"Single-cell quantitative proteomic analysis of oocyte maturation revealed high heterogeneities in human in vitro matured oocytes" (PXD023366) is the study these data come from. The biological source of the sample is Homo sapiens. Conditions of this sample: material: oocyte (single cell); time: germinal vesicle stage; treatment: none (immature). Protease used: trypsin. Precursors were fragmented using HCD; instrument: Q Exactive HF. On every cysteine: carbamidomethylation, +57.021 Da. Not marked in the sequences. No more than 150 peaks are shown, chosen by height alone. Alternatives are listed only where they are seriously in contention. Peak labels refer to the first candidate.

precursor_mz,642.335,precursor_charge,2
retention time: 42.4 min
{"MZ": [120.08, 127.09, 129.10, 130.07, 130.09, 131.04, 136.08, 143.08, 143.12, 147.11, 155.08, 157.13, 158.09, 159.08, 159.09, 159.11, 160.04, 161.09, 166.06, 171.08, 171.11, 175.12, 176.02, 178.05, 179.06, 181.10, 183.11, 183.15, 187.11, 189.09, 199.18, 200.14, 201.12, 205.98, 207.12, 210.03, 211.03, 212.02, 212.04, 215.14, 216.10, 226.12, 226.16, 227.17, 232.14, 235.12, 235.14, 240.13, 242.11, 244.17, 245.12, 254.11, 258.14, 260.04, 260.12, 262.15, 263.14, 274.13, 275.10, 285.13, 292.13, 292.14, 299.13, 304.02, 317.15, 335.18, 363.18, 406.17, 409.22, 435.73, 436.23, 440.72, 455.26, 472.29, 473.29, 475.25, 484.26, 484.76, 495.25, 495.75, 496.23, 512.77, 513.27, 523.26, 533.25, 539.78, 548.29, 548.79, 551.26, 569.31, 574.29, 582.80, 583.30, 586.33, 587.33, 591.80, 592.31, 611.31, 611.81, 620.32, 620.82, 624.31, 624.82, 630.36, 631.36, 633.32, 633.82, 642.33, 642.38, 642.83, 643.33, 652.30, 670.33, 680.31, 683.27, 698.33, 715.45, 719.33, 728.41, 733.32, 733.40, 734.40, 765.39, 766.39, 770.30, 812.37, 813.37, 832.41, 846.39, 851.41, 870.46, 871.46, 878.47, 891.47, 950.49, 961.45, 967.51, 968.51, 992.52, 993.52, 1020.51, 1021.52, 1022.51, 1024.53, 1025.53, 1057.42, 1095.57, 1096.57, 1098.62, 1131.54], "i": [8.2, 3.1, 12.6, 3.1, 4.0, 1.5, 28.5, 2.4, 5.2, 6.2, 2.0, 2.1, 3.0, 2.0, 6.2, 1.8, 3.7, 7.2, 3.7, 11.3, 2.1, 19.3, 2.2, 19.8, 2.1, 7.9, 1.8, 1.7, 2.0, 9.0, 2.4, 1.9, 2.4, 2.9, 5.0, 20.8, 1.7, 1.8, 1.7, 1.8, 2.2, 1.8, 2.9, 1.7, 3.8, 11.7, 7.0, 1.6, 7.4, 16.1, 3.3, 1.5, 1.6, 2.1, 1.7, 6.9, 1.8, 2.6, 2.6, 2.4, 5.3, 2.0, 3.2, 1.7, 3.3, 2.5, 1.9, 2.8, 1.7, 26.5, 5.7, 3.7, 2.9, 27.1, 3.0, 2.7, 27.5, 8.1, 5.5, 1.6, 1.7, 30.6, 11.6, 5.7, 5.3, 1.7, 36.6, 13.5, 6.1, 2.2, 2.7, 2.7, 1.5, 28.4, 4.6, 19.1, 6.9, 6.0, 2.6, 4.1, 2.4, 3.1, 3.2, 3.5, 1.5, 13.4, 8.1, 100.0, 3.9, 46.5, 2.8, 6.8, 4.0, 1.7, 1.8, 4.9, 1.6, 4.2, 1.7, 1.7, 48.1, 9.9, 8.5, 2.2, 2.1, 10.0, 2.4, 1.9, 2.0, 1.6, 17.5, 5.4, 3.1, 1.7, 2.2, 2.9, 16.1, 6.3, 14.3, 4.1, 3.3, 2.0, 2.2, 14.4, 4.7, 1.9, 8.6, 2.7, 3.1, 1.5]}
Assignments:
mz,ion
175.12,y(1)
262.15,y(2)
472.29,y(4)
586.33,y(5)
733.40,y(6)
870.46,y(7)
435.73,y(7)++
967.51,y(8)
484.26,y(8)++
1024.53,y(9)
512.77,y(9)++
1095.57,y(10)
548.29,y(10)++
591.80,y(11)++
189.09,b(2)
260.12,b(3)
317.15,b(4)
551.26,b(6)
698.33,b(7)
812.37,b(8)
1022.51,b(10)
158.09,y(1)-NH3
245.12,y(2)-NH3
455.26,y(4)-NH3
569.31,y(5)-NH3
950.49,y(8)-NH3
475.25,y(8)-H2O++
539.78,y(10)-NH3++
582.80,y(11)-H2O++
171.08,b(2)-H2O
242.11,b(3)-H2O
299.13,b(4)-H2O
533.25,b(6)-H2O
680.31,b(7)-H2O
161.09,a(2)
523.26,a(6)
670.33,a(7)
633.32,p-H2O++
642.33,p++
127.09,internal-GP-CO
155.08,internal-GP
159.08,internal-SA
183.11,internal-LS-H2O
201.12,internal-LS
207.12,internal-PH-CO
216.10,internal-SAG
226.12,internal-AGP
235.12,internal-PH
285.13,internal-HF
292.14,internal-GPH
363.18,internal-AGPH
496.23,internal-PHFN
120.08,Imm-F
436.23,y(7)++ isotope
473.29,y(4) isotope
484.76,y(8)++ isotope
513.27,y(9)++ isotope
548.79,y(10)++ isotope
583.30,y(11)-H2O++ isotope
587.33,y(5) isotope
592.31,y(11)++ isotope
633.82,p-H2O++ isotope
642.83,p++ isotope
643.33,p++ 2nd isotope
734.40,y(6) isotope
813.37,b(8) isotope
871.46,y(7) isotope
968.51,y(8) isotope
1025.53,y(9) isotope
1096.57,y(10) isotope
First choice: TSAGPHFNPLSR
How sure: fairly confident
Elemental formula: C56H86N18O17
Calculated monoisotopic mass: 1282.6418 Da
Share of listed intensity explained: 69%
From protein: Superoxide dismutase [Cu-Zn] (SOD1, P00441)
Protein's organism: Homo sapiens
Precursor neutral mass: 1282.655 Da
Termini: one end was not made by the enzyme
Order not shown by the fragments: P9-L10